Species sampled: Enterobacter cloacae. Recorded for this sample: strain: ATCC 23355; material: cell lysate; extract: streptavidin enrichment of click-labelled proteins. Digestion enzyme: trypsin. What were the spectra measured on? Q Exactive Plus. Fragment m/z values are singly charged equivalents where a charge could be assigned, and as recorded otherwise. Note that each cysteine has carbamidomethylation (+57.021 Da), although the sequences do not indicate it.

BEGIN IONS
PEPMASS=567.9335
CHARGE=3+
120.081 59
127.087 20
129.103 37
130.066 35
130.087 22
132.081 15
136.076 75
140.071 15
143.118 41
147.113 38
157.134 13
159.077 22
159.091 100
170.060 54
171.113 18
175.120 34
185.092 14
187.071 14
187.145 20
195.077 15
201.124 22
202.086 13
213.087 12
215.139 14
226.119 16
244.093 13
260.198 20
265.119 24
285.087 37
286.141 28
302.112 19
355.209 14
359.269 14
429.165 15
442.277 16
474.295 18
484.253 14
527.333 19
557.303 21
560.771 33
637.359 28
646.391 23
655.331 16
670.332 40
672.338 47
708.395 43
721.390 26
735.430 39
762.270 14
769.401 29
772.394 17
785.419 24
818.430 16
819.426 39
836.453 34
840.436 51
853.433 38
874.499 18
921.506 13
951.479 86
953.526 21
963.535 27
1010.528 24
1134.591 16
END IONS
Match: ETDTAACLAVWEHAK (99%)
PTMs: only the fixed ones | Elemental formula: C73H112N20O25S | Calculated mass: 1700.7828 Da | Cleavages seen: 7 of 14 | Residues whose order the peaks leave open: E1-C7, H13-A14
Annotated peaks: 159.091 = imm(W); 840.436 = y7; 670.332 = y5; 147.113 = y1; 129.103 = y1-H2O; 769.401 = y6; 201.124 = y2-NH3; 130.087 = y1-NH3; 953.526 = y8; 429.165 = b4-H2O; 484.253 = y4; 355.209 = y3; 213.087 = b2-H2O